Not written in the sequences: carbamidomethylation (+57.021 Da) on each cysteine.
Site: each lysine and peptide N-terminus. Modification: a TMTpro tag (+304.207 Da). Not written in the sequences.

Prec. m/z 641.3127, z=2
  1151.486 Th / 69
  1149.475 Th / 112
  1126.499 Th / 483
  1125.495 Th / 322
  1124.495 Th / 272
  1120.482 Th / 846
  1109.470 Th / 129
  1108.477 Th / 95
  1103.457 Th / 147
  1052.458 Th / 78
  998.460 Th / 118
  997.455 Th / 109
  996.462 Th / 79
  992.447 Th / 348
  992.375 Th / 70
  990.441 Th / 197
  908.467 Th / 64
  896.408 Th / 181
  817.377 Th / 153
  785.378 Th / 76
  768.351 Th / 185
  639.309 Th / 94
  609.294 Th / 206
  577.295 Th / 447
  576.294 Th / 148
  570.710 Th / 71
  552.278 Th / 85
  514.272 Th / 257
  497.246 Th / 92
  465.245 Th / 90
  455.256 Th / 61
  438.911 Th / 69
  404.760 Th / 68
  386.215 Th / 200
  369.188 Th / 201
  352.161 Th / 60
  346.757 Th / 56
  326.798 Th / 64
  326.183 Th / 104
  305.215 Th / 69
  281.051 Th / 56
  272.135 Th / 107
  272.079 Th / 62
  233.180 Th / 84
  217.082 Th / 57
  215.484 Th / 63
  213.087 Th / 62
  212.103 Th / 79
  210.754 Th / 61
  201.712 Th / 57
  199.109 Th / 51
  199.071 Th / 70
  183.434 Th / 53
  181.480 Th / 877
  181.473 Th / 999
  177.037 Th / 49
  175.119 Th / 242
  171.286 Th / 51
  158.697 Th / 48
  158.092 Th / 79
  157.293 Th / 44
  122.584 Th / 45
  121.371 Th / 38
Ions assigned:
y1 +R	175.119
y3 +PN	386.215
y4 +Q	514.272
y7 +SSE	817.377
b1 +C	465.245
b2 +S	552.278
b3 +S	639.309
b4 +E	768.351
b5 +Q	896.408
y1-NH3	158.092
y2-NH3	272.135
y3-NH3	369.188
y4-NH3	497.246
intact tag	305.215
First choice: CSSEQPNR [almost certain, 99%]
Error: +0.4 ppm | Explained intensity: 21% | Bonds covered: 6 of 7 | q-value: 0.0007 | Protein: Dual serine/threonine and tyrosine protein kinase (Dstyk, Q6XUX1) | Taxon: Mus musculus | Stretches of unproven order: P6-N7

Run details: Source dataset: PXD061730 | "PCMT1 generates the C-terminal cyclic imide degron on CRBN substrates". Species listed for the study: Homo sapiens and Mus musculus. Experimental condition: run type: fraction series; material: hippocampus; tmt channels: wild type and Crbn knockout mice (4 each); fraction: 4. The protease used was trypsin. Acquisition: HCD on Orbitrap Eclipse.